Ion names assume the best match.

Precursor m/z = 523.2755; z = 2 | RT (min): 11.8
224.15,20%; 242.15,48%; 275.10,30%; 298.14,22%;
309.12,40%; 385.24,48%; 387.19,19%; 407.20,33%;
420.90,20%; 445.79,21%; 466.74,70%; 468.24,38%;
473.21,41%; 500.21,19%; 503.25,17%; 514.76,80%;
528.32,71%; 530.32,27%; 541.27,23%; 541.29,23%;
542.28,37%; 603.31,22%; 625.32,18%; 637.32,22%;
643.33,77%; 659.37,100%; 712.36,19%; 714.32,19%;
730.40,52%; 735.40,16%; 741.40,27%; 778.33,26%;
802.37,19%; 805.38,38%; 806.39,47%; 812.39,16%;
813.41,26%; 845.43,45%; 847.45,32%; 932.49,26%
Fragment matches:
mz,ion
298.14,b3-18
387.19,b4
466.74,y9^2
500.21,b5-18
514.76,parent-17^2
528.32,y5
659.37,y6
714.32,b7-17
730.40,y7
845.43,y8
Peptide call: LSDAMGRPAK
Certainty: 99%
Modified residues: none; Intensity explained: 36%; Bond coverage: 5 of 9; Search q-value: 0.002; Taxon: Caulobacter vibrioides; Neutral mass: 1044.536 Da; Residues whose order the peaks leave open: G6-K10

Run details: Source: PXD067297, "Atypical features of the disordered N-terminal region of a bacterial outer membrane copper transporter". The biological source of the sample is Caulobacter vibrioides NA1000. The enzyme used for digestion was trypsin. Mass spectrometer used: timsTOF Pro.